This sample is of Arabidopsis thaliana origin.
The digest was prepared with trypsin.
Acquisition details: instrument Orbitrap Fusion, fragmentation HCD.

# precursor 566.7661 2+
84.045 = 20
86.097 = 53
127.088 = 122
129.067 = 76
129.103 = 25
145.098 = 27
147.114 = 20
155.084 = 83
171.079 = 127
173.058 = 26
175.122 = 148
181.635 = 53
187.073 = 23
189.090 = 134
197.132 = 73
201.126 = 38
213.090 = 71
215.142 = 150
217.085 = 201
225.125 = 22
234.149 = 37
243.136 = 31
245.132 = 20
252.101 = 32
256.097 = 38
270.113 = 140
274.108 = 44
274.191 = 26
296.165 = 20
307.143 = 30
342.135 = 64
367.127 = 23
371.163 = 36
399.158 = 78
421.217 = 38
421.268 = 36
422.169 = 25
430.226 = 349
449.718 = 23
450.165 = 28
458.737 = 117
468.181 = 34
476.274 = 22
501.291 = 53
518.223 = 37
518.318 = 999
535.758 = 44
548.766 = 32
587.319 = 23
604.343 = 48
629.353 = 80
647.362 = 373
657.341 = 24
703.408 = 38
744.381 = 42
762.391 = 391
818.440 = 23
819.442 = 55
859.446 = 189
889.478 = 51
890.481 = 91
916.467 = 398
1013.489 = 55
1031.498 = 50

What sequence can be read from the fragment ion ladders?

Precursor: m/z 566.7661; charge: 2+; neutral mass: 1131.518 Da.

y series read C-terminus first; origin at water plus a proton (19.018):
y1 175.122: +156.104 = R
y2 274.191: +99.069 = V
y4 518.318: +244.127 = a gap consistent with F + P, or L/I + M
y5 647.362: +129.044 = E
y6 762.391: +115.029 = D
y7 859.446: +97.055 = P
y8 916.467: +57.021 = G
y9 1031.498: +115.031 = D
Spacing between the final y ion and MH+: 101.03 = T

From a start of one proton (1.007), the b ions read from the N-terminal end:
b2 217.085: +216.078 = a gap consistent with C + L/I, or D + T, or E + S
b3 274.108: +57.023 = G
b4 371.163: +97.055 = P

These steps get as far as TDGPDE[gap 244.127]VR, leaving the gaps open.

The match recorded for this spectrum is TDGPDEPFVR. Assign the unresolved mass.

244.127: PF, 244.121 by calculation
Whole peptide: calculated 1131.520 Da, measured 1131.518.

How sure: confident, 99%
Assigned peaks:
175.122 → y1
274.191 → y2
518.318 → y4
647.362 → y5
762.391 → y6
859.446 → y7
430.226 → y7²⁺
916.467 → y8
458.737 → y8²⁺
1031.498 → y9
217.085 → b2
274.108 → b3
371.163 → b4
501.291 → y4-NH3
629.353 → y5-H2O
744.381 → y6-H2O
421.217 → y7-H2O²⁺
1013.489 → y9-H2O
256.097 → b3-H2O
468.181 → b5-H2O
189.090 → a2
127.088 → int. GP-CO
155.084 → int. GP
173.058 → int. DG
213.090 → int. PD
245.132 → int. PF
270.113 → int. DGP
342.135 → int. PDE
399.158 → int. GPDE
84.045 → immonium E-H2O